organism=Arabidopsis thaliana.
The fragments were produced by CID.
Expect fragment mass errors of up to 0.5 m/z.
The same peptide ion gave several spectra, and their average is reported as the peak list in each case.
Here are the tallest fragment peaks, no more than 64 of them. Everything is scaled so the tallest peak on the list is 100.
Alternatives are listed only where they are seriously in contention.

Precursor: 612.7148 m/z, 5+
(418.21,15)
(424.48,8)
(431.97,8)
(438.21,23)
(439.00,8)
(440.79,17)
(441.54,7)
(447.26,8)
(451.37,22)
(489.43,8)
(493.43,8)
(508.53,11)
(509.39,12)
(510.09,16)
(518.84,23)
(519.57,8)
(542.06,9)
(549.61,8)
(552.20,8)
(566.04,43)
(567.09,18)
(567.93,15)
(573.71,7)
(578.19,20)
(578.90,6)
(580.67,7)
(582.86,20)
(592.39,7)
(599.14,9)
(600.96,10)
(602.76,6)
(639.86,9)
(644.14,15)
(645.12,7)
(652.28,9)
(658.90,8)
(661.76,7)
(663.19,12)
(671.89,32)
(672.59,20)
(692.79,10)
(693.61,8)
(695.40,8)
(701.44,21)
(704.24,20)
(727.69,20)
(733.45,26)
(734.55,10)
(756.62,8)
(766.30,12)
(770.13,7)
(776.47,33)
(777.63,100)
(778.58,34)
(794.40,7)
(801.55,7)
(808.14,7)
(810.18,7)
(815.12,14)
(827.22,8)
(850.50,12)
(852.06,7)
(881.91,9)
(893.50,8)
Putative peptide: (itraq8)-IAEDPEEQDAESVLVLHC(cam)PDGK(itraq8)
Est. probability: 0.99
PTMs: an iTRAQ 8-plex tag on the N-terminus, carbamidomethylation on C18 and an iTRAQ 8-plex tag on K22
Theoretical neutral mass: 3058.5379 Da
Matched intensity: 23%
Bond coverage: 8 of 21
Source protein: Eukaryotic translation initiation factor 3 subunit I (TIF3I1, Q38884)
Protein positions: 127-148
Species: Arabidopsis thaliana
Peak assignments:
b1 418.21
y1 451.37
b2 489.43
y2 508.53
y7^2 566.04
y9^2 671.89
b4 733.45
b4 M+1 734.55
b11^2 766.30
y18^3 776.47